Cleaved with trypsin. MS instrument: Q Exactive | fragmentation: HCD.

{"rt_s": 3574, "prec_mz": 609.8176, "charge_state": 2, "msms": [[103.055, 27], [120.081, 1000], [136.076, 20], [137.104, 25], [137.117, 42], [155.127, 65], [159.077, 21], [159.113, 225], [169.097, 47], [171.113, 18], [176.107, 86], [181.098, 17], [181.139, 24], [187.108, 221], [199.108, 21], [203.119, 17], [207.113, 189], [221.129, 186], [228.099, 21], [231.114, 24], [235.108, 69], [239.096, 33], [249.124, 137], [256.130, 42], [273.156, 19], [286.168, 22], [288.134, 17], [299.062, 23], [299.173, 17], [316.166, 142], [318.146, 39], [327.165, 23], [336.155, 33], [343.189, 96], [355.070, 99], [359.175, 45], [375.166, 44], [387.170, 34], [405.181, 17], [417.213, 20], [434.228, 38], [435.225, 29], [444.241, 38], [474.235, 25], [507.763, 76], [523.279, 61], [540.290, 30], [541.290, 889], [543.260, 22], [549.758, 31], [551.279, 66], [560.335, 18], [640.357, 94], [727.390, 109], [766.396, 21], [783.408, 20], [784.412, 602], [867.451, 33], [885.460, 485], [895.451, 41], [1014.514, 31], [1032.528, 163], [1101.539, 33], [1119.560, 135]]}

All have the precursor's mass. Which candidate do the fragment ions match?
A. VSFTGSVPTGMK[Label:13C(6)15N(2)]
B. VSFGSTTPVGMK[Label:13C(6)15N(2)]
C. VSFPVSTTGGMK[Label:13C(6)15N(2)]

Best fit: A
b and y ions matched in the spectrum: 13 for A, 8 for B and 7 for C.

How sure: very strong
What each peak is: y1 (155.127), y2 (286.168), y3 (343.189), y4 (444.241), y5 (541.290), y6 (640.357), y7 (727.390), y8 (784.412), y9 (885.460), y10 (1032.528), y11 (1119.560), b2 (187.108), b4 (435.225), y1-18 (137.117), y5-18 (523.279), y8-18 (766.396), y9-18 (867.451), y9-18^2 (434.228), y10-18 (1014.514), y10-18^2 (507.763), y11-18^2 (551.279), b2-18 (169.097), b3-18 (316.166), b4-18 (417.213), b5-18 (474.235), a2 (159.113), int(TG) (159.077), int(PT-28) (171.113), int(PT-18) (181.098), int(PT) (199.108), int(SF-28) (207.113), int(FT-28) (221.129), int(FT-18) (231.114), int(SF) (235.108), int(FT) (249.124), int(PTG) (256.130), int(SFT-18) (318.146), int(SFT) (336.155), int(PTGM) (387.170), imm. F (120.081)